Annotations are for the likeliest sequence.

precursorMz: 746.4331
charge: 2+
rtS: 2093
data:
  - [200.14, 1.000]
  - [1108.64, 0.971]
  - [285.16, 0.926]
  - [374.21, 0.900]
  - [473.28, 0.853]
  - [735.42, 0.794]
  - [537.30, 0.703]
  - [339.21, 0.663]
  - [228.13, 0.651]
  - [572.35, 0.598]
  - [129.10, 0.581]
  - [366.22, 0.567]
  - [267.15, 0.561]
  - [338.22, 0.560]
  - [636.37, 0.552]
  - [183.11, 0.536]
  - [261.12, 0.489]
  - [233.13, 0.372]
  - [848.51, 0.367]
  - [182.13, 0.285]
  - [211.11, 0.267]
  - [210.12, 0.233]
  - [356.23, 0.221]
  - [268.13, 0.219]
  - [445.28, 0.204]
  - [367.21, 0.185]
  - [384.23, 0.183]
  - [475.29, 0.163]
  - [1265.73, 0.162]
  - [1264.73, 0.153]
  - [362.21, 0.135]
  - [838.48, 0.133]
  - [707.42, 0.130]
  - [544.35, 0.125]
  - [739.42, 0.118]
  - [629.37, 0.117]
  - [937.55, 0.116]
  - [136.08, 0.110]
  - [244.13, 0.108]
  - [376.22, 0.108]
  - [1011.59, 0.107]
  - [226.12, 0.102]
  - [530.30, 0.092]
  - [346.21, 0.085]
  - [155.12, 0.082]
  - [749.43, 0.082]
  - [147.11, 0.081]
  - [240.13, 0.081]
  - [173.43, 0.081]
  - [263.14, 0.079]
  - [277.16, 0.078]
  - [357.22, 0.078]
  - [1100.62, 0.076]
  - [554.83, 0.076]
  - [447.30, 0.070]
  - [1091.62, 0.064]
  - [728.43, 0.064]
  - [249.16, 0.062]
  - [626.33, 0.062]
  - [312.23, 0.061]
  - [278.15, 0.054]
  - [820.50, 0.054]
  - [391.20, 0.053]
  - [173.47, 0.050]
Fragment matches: a_2+ = 200.14, y_9+ = 1108.64, b_3+ = 285.16, VPYI internal = 473.28, y_4+ = 537.30, b_2+ = 228.13, PYIVV internal = 572.35, y_1-H2O+ = 129.10, b_4-H2O+ = 366.22, b_3-H2O+ = 267.15, y_5+ = 636.37, PY internal = 261.12, PY-CO internal = 233.13, y_7+ = 848.51, b_2-NH3+ = 211.11, b_2-H2O+ = 210.12, y_3-H2O+ = 356.23, b_3-NH3+ = 268.13, b_4+ = 384.23, YIVV internal = 475.29, y_11+ 13C = 1265.73, y_11+ = 1264.73, VVY internal = 362.21, b_8-H2O+ = 838.48, b_7-H2O+ = 739.42, b_9-H2O+ = 937.55, imm Y = 136.08, y_2-NH3+ = 244.13, YIV internal = 376.22, y_8+ = 1011.59, y_1+ = 147.11, VY internal = 263.14, YI internal = 277.16, b_10-H2O+ = 1100.62, y_9++ = 554.83, y_9-NH3+ = 1091.62, YI-CO internal = 249.16, b_6-H2O+ = 626.33, IVV internal = 312.23
Plausible peptides:
#1 QVGVPYIVVYLNK (confidence 0.99)
Modifications: none | Formula: C72H114N16O18 | Mass error: +1.3 ppm | Intensity explained: 69% | Backbone bonds with an ion: 8 of 12 | Organism: Fusobacterium nucleatum | Precursor neutral mass: 1490.852 Da | Residues the ladder does not order: Q1-V2, I7-V8, Y10-N12

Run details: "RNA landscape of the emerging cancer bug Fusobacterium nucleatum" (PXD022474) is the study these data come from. Species: Fusobacterium nucleatum subsp. nucleatum ATCC 23726. Cleaved with trypsin. Instrument: Orbitrap Fusion (fragmentation by HCD).